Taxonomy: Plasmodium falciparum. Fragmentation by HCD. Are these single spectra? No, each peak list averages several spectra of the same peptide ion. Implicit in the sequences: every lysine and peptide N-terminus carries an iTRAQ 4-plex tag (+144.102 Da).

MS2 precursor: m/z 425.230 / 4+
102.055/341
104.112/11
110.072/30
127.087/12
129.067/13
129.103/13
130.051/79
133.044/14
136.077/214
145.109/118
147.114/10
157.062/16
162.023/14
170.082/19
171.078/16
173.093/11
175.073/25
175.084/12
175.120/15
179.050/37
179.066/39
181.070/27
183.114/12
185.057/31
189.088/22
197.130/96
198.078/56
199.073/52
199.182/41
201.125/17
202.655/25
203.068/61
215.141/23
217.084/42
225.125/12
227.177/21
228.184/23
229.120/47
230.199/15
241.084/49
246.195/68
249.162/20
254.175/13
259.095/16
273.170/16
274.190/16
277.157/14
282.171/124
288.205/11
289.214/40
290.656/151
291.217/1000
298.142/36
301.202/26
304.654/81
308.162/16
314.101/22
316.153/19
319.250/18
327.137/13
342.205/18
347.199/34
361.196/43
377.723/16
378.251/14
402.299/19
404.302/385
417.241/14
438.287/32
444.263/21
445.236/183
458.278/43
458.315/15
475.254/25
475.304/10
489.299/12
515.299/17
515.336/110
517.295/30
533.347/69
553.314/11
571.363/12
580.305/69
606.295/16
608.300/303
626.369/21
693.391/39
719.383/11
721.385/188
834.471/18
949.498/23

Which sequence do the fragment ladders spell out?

The uncharged mass of the precursor at m/z 425.230 (4+) is 1696.891 Da.

y ladder from the C-terminus, baseline water + proton = 19.018:
y1 291.217: +272.199 = K(+144.10)
y2 404.302: +113.085 = L/I
y3 533.347: +129.045 = E
Subtract the last y ion from the whole peptide (MH+): 1164.55 = a gap, not read here

Reading from the N-terminal end, the b series starts at a proton (1.007):
b1 282.171: +281.164 = H with the terminal +144.10
b2 445.236: +163.065 = Y
b3 608.300: +163.064 = Y
b4 721.385: +113.085 = L/I
b5 834.471: +113.086 = L/I
b6 949.498: +115.027 = D

Given the precursor mass, the b ion at 949.498 and the y ion at 533.347 break bonds that are 216.06 apart: possibly D + T, or E + S

So far the sequence reads HYYLLD<216.06>ELK, with masses in place of the unread parts. Each L may be isoleucine.

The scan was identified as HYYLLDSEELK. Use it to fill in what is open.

216.06 = SE (calculated 216.075)
Calculated mass 1696.892 Da; observed 1696.891 Da.

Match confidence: 99%
Matched peaks: {"E immonium": 102.055, "H immonium": 110.072, "Y immonium": 136.077, "intact tag": 145.109, "internal DS-CO": 175.073, "internal DS-H2O": 185.057, "internal SE-CO": 189.088, "internal SE-H2O": 199.073, "internal LL-CO": 199.182, "internal LD-CO": 201.125, "y2 2+": 202.655, "internal DS": 203.068, "internal SE": 217.084, "internal LL": 227.177, "internal LD": 229.120, "internal EE-H2O": 241.084, "internal YL-CO": 249.162, "a1": 254.175, "internal EE": 259.095, "y1-NH3": 274.190, "internal YL": 277.157, "b1": 282.171, "y1": 291.217, "internal LDS-H2O": 298.142, "b3 2+": 304.654, "internal LDS": 316.153, "internal YY": 327.137, "internal LLD": 342.205, "b4 2+": 361.196, "y2": 404.302, "a2": 417.241, "b2": 445.236, "b6 2+": 475.254, "y3-H2O": 515.336, "y3": 533.347, "internal YYLL": 553.314, "a3": 580.305, "b3": 608.300, "a4": 693.391, "b4": 721.385, "b5": 834.471, "b6": 949.498}